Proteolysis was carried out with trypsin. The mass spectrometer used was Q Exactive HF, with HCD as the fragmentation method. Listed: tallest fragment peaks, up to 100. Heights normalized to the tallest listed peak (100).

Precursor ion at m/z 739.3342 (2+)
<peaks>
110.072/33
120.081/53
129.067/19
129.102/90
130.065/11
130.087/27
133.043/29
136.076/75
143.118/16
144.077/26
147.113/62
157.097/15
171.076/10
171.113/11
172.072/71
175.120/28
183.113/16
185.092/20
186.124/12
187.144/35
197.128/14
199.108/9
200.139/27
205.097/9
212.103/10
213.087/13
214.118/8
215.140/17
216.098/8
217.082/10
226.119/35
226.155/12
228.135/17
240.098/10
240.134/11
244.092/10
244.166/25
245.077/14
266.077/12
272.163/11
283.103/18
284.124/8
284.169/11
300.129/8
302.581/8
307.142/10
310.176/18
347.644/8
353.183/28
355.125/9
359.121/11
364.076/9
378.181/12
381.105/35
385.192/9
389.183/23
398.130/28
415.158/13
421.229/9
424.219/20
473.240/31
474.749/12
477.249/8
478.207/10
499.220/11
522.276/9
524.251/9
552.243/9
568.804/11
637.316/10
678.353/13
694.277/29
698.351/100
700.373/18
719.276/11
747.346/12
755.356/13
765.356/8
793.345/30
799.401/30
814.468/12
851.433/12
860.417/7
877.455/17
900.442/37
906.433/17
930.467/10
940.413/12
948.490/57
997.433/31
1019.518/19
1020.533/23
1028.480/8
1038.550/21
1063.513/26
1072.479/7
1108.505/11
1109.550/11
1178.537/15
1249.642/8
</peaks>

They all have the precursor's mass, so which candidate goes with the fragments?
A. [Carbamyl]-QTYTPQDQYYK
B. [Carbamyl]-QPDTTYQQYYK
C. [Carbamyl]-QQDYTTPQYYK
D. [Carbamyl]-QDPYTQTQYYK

Candidate C, [Carbamyl]-QQDYTTPQYYK.

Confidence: very likely
Matched peaks: y1+ = 147.11, y2+ = 310.18, y3+ = 473.24, y5+ = 698.35, y6+ = 799.40, y7+ = 900.44, y8+ = 1063.51, y9+ = 1178.54, b1+ = 172.07, b2+ = 300.13, b3+ = 415.16, y1-H2O+ = 129.10, y1-NH3+ = 130.09, b2-NH3+ = 283.10, b3-NH3+ = 398.13, a1+ = 144.08, int(PQY) = 389.18, int(PQYY) = 552.24, imm Y = 136.08